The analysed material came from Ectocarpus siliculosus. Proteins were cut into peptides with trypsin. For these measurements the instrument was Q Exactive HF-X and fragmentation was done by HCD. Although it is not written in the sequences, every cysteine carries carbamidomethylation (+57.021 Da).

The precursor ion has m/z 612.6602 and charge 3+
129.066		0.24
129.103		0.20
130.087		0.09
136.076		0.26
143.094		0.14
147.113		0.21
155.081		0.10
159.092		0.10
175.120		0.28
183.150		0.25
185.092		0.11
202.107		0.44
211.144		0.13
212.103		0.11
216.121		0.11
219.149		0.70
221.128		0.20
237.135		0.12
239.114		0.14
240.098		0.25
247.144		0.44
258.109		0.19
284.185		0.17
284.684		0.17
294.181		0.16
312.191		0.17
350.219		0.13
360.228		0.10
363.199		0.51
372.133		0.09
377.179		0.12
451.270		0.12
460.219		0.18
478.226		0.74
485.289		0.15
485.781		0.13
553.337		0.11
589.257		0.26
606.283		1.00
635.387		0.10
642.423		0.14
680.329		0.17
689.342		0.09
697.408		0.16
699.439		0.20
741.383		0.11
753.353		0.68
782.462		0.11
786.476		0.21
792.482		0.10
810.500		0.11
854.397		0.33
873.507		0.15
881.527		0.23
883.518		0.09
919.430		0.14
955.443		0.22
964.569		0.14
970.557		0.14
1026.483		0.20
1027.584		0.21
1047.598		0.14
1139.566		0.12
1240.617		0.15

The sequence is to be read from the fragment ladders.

Taking the precursor at m/z 612.6602 with its charge of 3+, we get a neutral mass of 1834.959 Da.

y fragments, read from the C-terminus, starting with one water and one proton (19.018):
y1 175.120: +156.102 = R
y3 363.199: +188.079 = possibly G + M, or S + T (order not shown)
y4 478.226: +115.027 = D
y5 606.283: +128.057 = Q
y6 753.353: +147.070 = F
y7 854.397: +101.044 = T
y8 955.443: +101.046 = T
y9 1026.483: +71.040 = A
y10 1139.566: +113.083 = L/I
y11 1240.617: +101.051 = T
Step from the last y ion to MH+: 595.35 = residues not identified by this step

b series (read from the N-terminus; start 1.007, a proton):
b2 247.144: +246.137 = possibly F + V (order not shown)
b3 360.228: +113.084 = L/I
b? 697.408: +337.180 = residues not identified by this step
b? 881.527: +184.119 = possibly A + L/I (order not shown)

Between the cleavages of b 360.228 and y 1240.617, by the precursor mass: 236.13 = possibly H + V (order not shown)

Putting the steps together: <246.137>L<236.13>TLATTFQD<188.079>R. This is not a full sequence. L = Leu or Ile.

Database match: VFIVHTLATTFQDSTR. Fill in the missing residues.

246.137 = VF (calculated 246.137)
236.13 = VH (calculated 236.127)
188.079 = ST (calculated 188.080)
The peptide's calculated mass is 1834.958 Da.

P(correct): 99%
Matched peaks:
ion	m/z
y1	175.120
y3	363.199
y4	478.226
y5	606.283
y6	753.353
y6^2+	377.179
y7	854.397
y8	955.443
y9	1026.483
y10	1139.566
y11	1240.617
y12^2+	689.342
b2	247.144
b3	360.228
b6	697.408
b8	881.527
y4-18	460.219
y5-17	589.257
y12-18^2+	680.329
b7-18	792.482
b9-18	964.569
a2	219.149
internal-VH	237.135
internal-HT	239.114
internal-IVH	350.219